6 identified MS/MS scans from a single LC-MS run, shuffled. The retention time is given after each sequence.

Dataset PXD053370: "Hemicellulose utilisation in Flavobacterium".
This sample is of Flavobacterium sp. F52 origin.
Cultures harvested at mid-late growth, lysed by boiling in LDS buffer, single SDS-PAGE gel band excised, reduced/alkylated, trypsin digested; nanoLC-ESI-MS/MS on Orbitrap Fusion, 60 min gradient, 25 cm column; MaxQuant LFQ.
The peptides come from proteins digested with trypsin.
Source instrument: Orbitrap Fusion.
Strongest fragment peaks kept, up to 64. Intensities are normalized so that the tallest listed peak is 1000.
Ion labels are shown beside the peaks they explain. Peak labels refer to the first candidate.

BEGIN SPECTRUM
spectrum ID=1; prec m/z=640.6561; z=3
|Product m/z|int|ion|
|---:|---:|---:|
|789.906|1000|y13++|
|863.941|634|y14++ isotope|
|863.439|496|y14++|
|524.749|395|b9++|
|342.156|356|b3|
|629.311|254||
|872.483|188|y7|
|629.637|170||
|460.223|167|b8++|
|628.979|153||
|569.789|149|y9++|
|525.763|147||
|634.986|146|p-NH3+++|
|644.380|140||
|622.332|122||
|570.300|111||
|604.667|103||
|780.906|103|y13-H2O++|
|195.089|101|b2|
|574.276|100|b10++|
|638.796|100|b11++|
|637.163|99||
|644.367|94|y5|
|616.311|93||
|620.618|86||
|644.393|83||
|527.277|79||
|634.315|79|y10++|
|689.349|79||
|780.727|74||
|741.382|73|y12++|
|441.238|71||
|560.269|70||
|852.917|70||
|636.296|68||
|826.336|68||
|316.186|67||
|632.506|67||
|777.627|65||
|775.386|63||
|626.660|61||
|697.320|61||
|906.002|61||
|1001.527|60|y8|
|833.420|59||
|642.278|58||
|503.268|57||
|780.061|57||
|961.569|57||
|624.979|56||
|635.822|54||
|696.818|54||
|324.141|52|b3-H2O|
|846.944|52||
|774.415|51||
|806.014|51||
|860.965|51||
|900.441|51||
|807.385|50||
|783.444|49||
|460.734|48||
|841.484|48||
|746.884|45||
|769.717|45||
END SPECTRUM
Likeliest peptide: GHFPTIEHEVEDLIQR
Estimated confidence: very strong, 99%
RT (min): 39.0

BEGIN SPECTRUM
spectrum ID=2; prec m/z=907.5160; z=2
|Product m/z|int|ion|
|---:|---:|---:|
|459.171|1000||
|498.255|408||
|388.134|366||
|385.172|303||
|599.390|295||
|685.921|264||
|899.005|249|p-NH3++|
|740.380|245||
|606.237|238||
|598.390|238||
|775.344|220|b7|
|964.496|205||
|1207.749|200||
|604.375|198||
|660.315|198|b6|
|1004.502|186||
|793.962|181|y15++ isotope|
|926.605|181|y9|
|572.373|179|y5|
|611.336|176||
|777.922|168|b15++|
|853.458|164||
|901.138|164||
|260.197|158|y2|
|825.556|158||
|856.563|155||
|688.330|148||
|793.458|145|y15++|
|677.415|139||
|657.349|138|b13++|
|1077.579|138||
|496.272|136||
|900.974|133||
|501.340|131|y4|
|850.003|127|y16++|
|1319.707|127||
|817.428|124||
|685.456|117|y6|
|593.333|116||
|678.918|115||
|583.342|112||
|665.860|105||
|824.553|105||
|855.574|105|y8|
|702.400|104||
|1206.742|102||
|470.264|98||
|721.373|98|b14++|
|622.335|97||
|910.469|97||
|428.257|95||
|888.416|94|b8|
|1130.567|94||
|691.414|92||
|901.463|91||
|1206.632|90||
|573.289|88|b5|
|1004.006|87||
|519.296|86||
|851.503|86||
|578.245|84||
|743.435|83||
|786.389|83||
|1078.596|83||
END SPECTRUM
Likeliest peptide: DLTDKSDIAGILAQLLK
Estimated confidence: very strong, 99%
RT (min): 46.8

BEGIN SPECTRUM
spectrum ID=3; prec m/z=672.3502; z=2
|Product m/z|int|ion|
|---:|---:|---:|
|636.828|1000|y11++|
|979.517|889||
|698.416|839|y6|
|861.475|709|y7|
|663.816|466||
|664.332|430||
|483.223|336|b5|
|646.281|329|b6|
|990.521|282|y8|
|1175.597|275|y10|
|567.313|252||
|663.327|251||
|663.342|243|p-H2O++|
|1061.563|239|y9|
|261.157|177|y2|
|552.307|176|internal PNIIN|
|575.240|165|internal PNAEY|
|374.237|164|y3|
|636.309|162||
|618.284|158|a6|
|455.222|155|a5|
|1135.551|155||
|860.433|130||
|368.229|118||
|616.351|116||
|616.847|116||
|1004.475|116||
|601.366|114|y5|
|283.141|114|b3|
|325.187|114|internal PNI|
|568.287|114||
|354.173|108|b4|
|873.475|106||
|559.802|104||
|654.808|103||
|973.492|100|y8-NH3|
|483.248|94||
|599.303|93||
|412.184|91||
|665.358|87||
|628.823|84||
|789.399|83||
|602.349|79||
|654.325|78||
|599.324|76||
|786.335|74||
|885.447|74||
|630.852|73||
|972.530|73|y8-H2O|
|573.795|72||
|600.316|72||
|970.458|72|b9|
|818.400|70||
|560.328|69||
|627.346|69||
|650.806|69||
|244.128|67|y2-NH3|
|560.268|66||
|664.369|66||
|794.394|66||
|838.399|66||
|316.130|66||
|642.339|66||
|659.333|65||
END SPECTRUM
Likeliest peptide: APNAEYPNIINK
Estimated confidence: very strong, 99%
RT (min): 25.0

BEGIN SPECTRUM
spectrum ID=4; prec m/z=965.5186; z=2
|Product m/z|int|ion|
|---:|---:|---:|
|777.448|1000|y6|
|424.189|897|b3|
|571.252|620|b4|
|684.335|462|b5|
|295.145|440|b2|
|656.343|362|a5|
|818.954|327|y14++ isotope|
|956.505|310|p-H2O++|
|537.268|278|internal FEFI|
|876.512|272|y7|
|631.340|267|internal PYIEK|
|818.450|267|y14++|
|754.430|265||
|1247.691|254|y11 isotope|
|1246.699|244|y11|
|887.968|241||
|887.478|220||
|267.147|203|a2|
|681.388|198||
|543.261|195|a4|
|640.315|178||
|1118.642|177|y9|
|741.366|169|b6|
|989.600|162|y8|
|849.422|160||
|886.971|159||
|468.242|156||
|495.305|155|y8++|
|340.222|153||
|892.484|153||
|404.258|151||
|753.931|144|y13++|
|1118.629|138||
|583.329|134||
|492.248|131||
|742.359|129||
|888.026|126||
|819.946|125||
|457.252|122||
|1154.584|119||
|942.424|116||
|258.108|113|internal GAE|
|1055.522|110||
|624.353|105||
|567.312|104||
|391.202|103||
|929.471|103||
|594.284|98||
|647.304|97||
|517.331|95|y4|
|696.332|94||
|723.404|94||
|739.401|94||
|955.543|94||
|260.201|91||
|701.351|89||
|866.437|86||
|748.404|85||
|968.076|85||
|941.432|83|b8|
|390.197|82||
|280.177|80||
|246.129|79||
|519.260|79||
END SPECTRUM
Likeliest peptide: FFEFIGAELVPYIEKK
Estimated confidence: very strong, 99%
RT (min): 43.9

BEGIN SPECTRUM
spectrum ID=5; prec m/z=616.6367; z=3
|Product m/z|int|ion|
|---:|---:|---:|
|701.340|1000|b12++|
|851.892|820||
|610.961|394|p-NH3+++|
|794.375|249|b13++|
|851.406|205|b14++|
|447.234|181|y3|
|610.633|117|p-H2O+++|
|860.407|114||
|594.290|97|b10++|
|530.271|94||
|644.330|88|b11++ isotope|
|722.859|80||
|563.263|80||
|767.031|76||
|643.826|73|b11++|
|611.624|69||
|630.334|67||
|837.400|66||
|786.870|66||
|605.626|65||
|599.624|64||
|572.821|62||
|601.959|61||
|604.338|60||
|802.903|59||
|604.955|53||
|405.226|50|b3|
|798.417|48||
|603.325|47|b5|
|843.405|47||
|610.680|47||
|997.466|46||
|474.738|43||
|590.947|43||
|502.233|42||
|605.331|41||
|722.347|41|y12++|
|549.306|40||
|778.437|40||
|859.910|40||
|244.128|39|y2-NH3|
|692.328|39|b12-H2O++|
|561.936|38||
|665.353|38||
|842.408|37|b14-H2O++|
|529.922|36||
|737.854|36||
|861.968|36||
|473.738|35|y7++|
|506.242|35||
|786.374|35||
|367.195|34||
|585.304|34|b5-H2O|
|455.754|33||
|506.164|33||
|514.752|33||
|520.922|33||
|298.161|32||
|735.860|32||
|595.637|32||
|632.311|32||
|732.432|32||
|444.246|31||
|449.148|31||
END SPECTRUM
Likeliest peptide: FTRPTPSDREVDWNK
Estimated confidence: very strong, 99%
RT (min): 19.1

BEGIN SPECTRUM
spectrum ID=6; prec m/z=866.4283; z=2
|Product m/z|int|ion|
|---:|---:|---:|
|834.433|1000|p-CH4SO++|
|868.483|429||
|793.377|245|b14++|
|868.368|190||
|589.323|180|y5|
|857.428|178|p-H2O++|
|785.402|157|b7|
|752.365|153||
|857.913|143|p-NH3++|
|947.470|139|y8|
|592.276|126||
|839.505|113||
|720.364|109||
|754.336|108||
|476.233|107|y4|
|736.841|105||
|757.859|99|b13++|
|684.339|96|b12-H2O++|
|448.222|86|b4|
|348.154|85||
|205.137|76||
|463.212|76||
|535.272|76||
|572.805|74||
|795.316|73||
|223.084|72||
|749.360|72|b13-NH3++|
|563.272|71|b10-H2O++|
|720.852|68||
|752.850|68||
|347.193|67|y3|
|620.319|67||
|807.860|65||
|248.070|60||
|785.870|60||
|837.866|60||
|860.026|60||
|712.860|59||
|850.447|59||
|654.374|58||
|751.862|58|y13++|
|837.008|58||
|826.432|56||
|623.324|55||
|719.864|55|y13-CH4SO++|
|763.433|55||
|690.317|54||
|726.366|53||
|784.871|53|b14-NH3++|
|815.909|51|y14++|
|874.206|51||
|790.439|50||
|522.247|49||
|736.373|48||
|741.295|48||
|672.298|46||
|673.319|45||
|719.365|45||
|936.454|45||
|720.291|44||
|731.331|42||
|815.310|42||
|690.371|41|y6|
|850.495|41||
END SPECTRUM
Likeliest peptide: TKAM[Oxidation]SHIQETIEEAK
Estimated confidence: very strong, 99%
RT (min): 15.1